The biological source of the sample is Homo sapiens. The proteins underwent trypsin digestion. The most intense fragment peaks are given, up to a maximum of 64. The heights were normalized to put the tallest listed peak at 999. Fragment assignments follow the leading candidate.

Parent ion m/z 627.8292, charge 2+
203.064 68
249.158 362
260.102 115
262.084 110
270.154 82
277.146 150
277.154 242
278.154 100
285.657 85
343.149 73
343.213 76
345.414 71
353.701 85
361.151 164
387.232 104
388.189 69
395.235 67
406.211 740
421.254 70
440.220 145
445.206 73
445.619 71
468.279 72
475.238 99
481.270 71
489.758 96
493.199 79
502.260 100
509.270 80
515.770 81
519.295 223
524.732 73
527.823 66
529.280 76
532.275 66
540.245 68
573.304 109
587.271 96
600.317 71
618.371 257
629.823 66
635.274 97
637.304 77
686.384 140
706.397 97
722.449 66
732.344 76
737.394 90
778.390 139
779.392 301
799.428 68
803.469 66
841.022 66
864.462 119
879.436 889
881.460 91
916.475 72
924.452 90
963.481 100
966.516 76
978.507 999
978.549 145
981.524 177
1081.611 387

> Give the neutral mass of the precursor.
Mass (neutral) 1253.644 Da, computed as (m/z − 1.00728) × 2.

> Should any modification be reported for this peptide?
Yes. Mods: carbamidomethylation on C5.

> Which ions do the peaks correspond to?
406.211 y3, 519.295 y4, 618.371 y5, 778.390 y6, 879.436 y7, 440.220 y7++, 978.507 y8, 489.758 y8++, 277.154 b2, 637.304 b5, 502.260 y4-NH3, 249.158 a2, 262.084 TC[Carbamidomethyl] internal, 361.151 VTC[Carbamidomethyl] internal

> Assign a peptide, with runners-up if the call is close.
1. YIVTC[Carbamidomethyl]VIMQK (99%)

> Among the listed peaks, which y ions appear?
y3, y4, y5, y6, y7 and y8.

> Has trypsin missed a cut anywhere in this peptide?
It has none.